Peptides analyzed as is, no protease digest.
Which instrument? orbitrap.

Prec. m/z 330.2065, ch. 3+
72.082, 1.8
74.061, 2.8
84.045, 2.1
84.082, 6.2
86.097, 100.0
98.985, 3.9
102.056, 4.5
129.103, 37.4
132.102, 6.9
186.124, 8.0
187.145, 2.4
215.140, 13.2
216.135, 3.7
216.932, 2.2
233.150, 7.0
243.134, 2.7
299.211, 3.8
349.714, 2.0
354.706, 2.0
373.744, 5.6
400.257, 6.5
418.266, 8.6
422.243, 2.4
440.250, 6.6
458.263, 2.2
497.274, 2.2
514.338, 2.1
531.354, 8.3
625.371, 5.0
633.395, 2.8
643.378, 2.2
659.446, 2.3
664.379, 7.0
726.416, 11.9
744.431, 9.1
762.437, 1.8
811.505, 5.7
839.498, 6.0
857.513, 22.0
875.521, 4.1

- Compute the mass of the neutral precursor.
  The neutral mass is 987.598 Da, from (m/z − 1.00728) × 3.

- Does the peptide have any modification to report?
  The answer is no.

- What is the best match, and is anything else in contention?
  LESKLGKTI (prob. 0.99)

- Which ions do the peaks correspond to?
  132.102 y1
233.150 y2
418.266 y4
531.354 y5
659.446 y6
373.744 y7 2+
875.521 y8
243.134 b2
458.263 b4
857.513 b8
400.257 y4-H2O
440.250 b4-H2O
839.498 b8-H2O
215.140 a2
186.124 internal GK
216.135 internal SK
299.211 internal KLG
74.061 imm. T
84.045 imm. E-H2O
84.082 imm. K-NH3
86.097 imm. L/I
102.056 imm. E

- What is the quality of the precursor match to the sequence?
  Calculated m/z: 330.2061; error: +1.2 ppm.

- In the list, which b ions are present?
  b2, b4 and b8.

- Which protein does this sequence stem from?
  Zinc finger matrin-type protein 2 (ZMAT2, Q96NC0), residues 58 to 66.